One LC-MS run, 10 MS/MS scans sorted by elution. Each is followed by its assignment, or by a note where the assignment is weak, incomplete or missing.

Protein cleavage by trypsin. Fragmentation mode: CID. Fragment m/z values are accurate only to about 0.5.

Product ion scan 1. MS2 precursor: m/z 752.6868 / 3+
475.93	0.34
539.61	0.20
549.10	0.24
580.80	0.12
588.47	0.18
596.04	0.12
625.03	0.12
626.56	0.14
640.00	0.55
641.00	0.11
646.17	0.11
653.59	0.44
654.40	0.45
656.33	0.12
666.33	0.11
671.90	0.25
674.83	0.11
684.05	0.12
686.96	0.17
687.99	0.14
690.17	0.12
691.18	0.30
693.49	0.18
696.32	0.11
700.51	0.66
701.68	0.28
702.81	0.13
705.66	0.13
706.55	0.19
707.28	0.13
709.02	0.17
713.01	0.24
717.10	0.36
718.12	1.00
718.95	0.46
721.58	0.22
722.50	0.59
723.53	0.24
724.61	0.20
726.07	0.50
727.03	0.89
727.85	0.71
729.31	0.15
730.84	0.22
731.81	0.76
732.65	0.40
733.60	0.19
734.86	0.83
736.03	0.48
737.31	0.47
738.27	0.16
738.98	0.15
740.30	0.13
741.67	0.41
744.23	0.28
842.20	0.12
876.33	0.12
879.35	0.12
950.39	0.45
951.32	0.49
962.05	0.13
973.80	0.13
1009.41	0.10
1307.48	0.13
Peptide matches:
1) [Carbamidomethyl]-FEAC[Carbamidomethyl]HHAVSPLPYLQNC[Carbamidomethyl]R (prob. 25%)
Fragment ions: 475.93 [y7++], 549.10 [b9++], 580.80 [y9++], 588.47 [b10-H2O++], 653.59 [b11++], 690.17 [y5], 693.49 [b12-H2O++], 950.39 [y7], 1009.41 [b8]

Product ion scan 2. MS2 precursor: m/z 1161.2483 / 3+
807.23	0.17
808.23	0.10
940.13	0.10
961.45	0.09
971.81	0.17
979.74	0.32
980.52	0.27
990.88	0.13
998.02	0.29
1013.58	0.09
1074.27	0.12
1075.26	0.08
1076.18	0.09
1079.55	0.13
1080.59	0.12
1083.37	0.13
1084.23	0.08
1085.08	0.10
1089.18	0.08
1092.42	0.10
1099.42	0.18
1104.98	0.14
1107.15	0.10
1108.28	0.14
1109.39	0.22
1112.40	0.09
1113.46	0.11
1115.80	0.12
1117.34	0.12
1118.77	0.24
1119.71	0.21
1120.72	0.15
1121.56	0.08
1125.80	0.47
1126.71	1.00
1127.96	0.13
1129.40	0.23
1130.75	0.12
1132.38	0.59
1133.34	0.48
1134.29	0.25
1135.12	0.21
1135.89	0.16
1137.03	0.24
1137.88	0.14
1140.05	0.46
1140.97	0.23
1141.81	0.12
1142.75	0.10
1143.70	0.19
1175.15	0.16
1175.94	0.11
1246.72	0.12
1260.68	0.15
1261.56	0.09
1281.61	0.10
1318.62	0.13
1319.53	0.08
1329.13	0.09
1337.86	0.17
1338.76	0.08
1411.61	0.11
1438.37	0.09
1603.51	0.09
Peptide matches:
1) VSTASLTSVDPSGHVIDLVNDQLPDISISEEDK at M+1 (prob. 85%)
Modifications: none
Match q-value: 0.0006
Fragment ions: 807.23 [y7], 808.23 [y7 isotope], 940.13 [b19++], 961.45 [b10], 1118.77 [b22++], 1132.38 [y10], 1133.34 [y10 isotope], 1140.05 [y20++], 1175.15 [b23++], 1260.68 [y23++], 1337.86 [b26++]

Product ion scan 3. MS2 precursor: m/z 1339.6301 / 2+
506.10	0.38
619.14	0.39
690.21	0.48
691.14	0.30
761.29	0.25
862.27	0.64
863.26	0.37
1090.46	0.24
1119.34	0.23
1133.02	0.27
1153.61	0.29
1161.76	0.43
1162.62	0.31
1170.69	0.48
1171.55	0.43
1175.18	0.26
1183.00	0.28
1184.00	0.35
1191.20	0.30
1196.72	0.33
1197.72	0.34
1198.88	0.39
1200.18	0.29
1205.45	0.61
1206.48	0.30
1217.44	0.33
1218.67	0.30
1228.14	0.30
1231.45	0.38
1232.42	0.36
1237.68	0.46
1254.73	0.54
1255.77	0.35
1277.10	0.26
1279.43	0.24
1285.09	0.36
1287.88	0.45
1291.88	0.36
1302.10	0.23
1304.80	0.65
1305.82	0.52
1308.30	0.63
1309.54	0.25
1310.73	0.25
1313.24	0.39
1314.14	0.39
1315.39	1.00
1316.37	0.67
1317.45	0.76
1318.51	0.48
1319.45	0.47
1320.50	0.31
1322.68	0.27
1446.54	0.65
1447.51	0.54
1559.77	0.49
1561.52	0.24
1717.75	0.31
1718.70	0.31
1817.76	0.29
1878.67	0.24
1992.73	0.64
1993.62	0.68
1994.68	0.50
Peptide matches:
1) AVNAC[Carbamidomethyl]GIN[Deamidated]C[Carbamidomethyl]SALLQDDITAAIQC[Carbamidomethyl]AK (prob. 70%)
2) AVN[Deamidated]AC[Carbamidomethyl]GINC[Carbamidomethyl]SALLQDDITAAIQC[Carbamidomethyl]AK (prob. 15%)
Too few site-determining ions to place the modification firmly.
Fragment ions for the first candidate: 506.10 [y4], 619.14 [y5], 690.21 [y6], 761.29 [y7], 862.27 [y8], 863.26 [y8 isotope], 1090.46 [y10], 1119.34 [b11], 1197.72 [y22++], 1205.45 [y11], 1206.48 [y11 isotope], 1254.73 [y23++], 1446.54 [y13], 1447.51 [y13 isotope], 1559.77 [y14], 1717.75 [y16], 1718.70 [y16 isotope], 1992.73 [y18], 1993.62 [y18 isotope]

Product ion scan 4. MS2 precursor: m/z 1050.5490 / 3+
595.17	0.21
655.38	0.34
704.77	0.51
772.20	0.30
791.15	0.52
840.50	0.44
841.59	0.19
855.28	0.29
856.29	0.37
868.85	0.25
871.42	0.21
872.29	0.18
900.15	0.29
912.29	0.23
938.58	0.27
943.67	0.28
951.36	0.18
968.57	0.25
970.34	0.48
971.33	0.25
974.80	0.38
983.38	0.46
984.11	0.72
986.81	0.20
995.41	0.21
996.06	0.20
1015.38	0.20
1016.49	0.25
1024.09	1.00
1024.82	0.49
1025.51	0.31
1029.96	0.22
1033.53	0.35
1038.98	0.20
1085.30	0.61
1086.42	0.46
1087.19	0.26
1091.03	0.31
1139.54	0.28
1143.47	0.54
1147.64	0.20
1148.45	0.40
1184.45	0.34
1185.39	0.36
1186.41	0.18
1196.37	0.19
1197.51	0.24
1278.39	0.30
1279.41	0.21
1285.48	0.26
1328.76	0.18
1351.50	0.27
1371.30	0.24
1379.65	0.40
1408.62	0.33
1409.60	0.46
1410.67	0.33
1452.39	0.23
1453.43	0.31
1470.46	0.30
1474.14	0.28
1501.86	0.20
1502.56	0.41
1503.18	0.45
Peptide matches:
1) [Carbamidomethyl]-NIILEEGKEILVGDVGQTVDDPYTTFVK (prob. 10%)
2) NIILE[Carbamidomethyl]EGKEILVGDVGQTVDDPYTTFVK (prob. 10%)
3) NIILEEGKE[Carbamidomethyl]ILVGDVGQTVDDPYTTFVK (prob. 10%)
4) NIILEE[Carbamidomethyl]GKEILVGDVGQTVDDPYTTFVK (prob. 10%)
Too few site-determining ions to place the modification firmly.
Fragment ions for the first candidate: 595.17 [y5], 655.38 [b11++], 704.77 [b12++], 791.15 [b14++], 840.50 [b15++], 855.28 [y7], 868.85 [b16++], 871.42 [y16++], 968.57 [y18-H2O++], 970.34 [y8], 971.33 [y8 isotope], 983.38 [b18++], 1085.30 [y9], 1086.42 [y9 isotope], 1091.03 [b20++], 1148.45 [b21++], 1184.45 [y10], 1196.37 [b10 or b22++], 1278.39 [b23++], 1285.48 [y11], 1328.76 [b24++], 1379.65 [b25++], 1408.62 [b12], 1470.46 [y13], 1502.56 [b27++]

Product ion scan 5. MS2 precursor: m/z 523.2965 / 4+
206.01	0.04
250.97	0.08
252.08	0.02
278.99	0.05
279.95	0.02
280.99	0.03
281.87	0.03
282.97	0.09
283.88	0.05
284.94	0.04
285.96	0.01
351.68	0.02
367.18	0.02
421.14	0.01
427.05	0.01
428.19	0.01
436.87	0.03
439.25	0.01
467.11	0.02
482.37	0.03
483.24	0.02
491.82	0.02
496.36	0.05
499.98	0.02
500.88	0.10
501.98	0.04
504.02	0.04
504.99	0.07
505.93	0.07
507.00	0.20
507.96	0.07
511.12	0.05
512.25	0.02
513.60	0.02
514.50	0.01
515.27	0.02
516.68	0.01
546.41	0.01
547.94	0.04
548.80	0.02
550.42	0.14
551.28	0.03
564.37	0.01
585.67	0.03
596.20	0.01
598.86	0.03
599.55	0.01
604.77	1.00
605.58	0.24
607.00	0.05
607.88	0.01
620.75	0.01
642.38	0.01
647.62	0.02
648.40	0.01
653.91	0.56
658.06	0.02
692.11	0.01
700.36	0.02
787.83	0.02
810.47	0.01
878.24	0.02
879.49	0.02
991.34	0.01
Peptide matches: not identified

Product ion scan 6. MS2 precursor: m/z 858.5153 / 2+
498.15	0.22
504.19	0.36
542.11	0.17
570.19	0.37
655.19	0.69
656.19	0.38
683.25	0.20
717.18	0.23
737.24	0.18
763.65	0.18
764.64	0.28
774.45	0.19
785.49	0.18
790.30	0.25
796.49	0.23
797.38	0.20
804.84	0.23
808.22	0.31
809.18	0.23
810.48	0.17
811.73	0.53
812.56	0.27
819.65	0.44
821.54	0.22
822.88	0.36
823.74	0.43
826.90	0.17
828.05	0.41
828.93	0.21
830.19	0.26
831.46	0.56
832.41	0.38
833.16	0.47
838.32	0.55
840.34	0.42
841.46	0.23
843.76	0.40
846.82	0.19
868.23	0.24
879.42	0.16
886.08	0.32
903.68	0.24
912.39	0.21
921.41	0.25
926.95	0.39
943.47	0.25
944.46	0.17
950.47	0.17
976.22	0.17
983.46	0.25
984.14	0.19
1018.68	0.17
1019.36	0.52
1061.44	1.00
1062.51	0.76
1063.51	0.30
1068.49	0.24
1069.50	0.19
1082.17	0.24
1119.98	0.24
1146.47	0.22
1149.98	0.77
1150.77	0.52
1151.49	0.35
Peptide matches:
1) [Carbamidomethyl]-NVNIFKFIIPNIVK (prob. 30%)
Fragment ions: 498.15 [b4], 570.19 [y5], 683.25 [y6], 796.49 [y7], 943.47 [y8], 944.46 [y8 isotope], 1146.47 [b9]

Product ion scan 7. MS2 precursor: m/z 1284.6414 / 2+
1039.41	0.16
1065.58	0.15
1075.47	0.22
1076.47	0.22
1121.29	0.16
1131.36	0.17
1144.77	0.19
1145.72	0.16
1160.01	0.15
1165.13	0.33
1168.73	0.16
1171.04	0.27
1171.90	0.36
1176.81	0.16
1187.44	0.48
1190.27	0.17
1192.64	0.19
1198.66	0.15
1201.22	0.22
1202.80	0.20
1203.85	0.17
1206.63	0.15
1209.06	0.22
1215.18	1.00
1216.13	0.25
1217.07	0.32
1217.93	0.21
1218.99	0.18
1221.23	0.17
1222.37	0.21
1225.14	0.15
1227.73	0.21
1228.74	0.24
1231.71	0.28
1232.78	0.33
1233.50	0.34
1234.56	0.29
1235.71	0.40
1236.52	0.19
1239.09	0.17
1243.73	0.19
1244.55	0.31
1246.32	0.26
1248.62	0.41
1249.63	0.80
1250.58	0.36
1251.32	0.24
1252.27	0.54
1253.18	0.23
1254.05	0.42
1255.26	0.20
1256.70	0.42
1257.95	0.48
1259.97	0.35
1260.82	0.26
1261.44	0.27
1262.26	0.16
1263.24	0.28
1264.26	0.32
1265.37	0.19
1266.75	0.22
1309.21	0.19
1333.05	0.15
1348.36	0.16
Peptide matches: unassigned

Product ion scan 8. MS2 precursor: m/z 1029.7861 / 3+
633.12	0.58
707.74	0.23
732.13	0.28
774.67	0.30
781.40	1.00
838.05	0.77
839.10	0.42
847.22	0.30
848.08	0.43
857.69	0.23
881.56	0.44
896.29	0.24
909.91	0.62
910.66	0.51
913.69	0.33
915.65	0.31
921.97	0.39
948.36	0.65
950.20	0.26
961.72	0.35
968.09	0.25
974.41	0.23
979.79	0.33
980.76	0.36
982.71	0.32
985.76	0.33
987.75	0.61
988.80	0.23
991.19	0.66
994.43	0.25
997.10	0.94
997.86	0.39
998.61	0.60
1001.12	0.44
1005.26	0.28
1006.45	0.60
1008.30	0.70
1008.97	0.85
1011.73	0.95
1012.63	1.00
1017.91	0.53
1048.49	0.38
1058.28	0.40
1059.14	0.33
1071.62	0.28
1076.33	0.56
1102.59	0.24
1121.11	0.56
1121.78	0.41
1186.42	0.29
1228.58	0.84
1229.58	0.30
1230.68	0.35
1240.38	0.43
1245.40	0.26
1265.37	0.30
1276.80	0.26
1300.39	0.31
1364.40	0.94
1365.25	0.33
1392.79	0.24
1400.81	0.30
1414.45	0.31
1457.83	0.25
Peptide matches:
1) FGSFC[Carbamidomethyl]PTTC[Carbamidomethyl]GIADFLSSYQTDVDN[Deamidated]DLR (prob. 50%)
2) FGSFC[Carbamidomethyl]PTTC[Carbamidomethyl]GIADFLSSYQTDVDNDLR[Deamidated] (prob. 40%)
Too few site-determining ions to place the modification firmly.
Fragment ions for the first candidate: 633.12 [y5], 707.74 [b13++], 732.13 [y6], 781.40 [b14++], 847.22 [y7], 881.56 [b16++], 948.36 [y8], 1006.45 [b18++], 1058.28 [b9], 1059.14 [b9 isotope], 1076.33 [y9], 1121.11 [b20++], 1245.40 [y22++], 1400.81 [b25++], 1414.45 [b13]

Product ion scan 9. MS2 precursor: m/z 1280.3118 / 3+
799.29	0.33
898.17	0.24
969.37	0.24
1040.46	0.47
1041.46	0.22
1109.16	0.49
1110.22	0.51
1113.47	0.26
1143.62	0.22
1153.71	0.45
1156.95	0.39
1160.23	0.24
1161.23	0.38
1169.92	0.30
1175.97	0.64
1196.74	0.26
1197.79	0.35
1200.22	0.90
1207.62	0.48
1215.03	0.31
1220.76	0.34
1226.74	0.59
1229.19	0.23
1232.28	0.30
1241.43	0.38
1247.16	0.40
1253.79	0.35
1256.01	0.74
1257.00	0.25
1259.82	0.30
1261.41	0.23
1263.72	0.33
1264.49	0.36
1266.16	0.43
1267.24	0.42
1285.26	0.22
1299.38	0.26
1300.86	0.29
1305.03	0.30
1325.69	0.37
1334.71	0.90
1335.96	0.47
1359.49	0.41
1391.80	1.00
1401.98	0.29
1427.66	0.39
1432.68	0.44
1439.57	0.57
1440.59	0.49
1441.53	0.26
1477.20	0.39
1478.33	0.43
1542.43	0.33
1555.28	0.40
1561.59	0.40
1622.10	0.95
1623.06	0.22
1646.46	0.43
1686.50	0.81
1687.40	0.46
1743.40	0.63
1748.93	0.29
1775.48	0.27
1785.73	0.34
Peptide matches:
1) APGQLEC[Carbamidomethyl]ETAIAALNSC[Carbamidomethyl]LRDLDQ[Deamidated]ASLAAVSQQLAPR (prob. 40%)
2) APGQLEC[Carbamidomethyl]ETAIAALN[Deamidated]SC[Carbamidomethyl]LRDLDQASLAAVSQQLAPR (prob. 35%)
Too few site-determining ions to place the modification firmly.
Fragment ions for the first candidate: 799.29 [y7], 898.17 [y8], 969.37 [y9], 1040.46 [y10], 1041.46 [y10 isotope], 1153.71 [y11], 1200.22 [b22++], 1207.62 [y22++], 1241.43 [b12], 1264.49 [b23++ or y23++], 1299.38 [y24++], 1391.80 [y26++], 1427.66 [y27++], 1542.43 [y29++], 1622.10 [y30++], 1743.40 [y32++], 1748.93 [b33++], 1775.48 [b34-H2O++]

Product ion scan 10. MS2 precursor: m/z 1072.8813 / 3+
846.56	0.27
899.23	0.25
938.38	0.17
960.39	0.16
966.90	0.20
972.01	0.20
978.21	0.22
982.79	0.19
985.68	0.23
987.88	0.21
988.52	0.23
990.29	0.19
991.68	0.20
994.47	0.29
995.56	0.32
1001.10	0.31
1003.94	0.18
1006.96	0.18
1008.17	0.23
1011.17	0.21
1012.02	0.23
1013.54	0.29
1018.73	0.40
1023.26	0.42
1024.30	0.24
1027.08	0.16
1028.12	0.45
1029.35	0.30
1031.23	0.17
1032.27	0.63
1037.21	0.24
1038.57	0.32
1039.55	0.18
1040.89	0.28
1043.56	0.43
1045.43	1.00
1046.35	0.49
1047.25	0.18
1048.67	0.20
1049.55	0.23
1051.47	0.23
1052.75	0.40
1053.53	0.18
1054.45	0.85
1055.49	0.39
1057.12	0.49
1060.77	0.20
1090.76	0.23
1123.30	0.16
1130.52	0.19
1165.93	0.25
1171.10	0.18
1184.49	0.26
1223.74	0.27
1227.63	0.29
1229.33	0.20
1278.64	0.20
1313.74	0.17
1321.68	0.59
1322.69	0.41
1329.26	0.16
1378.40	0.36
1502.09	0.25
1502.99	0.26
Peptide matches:
1) TLSC[Carbamidomethyl]LSTSTD[Carbamidomethyl]AASVVHSTDLVVEAIVENLK (prob. 15%)
2) TLSC[Carbamidomethyl]LSTSTDAASVVH[Carbamidomethyl]STDLVVEAIVENLK (prob. 5%)
3) TLSC[Carbamidomethyl]LSTSTDAASVVHSTDLVVEAIVE[Carbamidomethyl]NLK (prob. 5%)
Too few site-determining ions to place the modification firmly.
Fragment ions for the first candidate: 938.38 [b18++], 1012.02 [y19++], 1052.75 [b20++], 1184.49 [y22++], 1227.63 [y23++], 1321.68 [y25++], 1378.40 [y26++], 1502.09 [y28++]